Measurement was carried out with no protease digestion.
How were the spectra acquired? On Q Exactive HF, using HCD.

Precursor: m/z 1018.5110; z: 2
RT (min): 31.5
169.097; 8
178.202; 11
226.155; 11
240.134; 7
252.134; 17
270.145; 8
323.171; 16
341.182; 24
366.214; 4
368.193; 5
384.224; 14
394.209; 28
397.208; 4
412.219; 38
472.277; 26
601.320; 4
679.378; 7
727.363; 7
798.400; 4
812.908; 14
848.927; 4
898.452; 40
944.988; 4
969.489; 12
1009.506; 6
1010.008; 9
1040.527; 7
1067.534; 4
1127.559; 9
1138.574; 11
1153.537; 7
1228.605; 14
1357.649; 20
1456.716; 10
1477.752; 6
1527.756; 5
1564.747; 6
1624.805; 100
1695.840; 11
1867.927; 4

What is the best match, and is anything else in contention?
APATAPAVETSAAPAEEPKVE
ID confidence: almost certain, 99%
Not ruled out: n/a

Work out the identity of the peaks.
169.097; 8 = b2
178.202; 11 = unassigned
226.155; 11 = int. PK
240.134; 7 = b3
252.134; 17 = int. PAT-H2O
270.145; 8 = int. PAT
323.171; 16 = b4-H2O
341.182; 24 = b4
366.214; 4 = unassigned
368.193; 5 = unassigned
384.224; 14 = a5
394.209; 28 = b5-H2O
397.208; 4 = int. PAVE
412.219; 38 = b5
472.277; 26 = y4
601.320; 4 = y5
679.378; 7 = b8
727.363; 7 = unassigned
798.400; 4 = unassigned
812.908; 14 = y16²⁺
848.927; 4 = unassigned
898.452; 40 = y8
944.988; 4 = b20²⁺
969.489; 12 = y9
1009.506; 6 = prec-H2O²⁺
1010.008; 9 = prec-NH3²⁺
1040.527; 7 = y10
1067.534; 4 = b12
1127.559; 9 = y11
1138.574; 11 = b13
1153.537; 7 = unassigned
1228.605; 14 = y12
1357.649; 20 = y13
1456.716; 10 = y14
1477.752; 6 = unassigned
1527.756; 5 = y15
1564.747; 6 = b17
1624.805; 100 = y16
1695.840; 11 = y17
1867.927; 4 = y19

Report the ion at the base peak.
m/z 1624.805: y16, the last 16 residues (PAVETSAAPAEEPKVE), charge 1+.

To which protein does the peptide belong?
Uncharacterized protein (LOC112275815, A9SVQ5), residues 71 to 91.

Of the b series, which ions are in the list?
b2, b3, b4, b5, b8, b12, b13, b17 and b20.

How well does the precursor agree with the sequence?
By calculation the m/z is 1018.5128, which means an error of -1.7 ppm.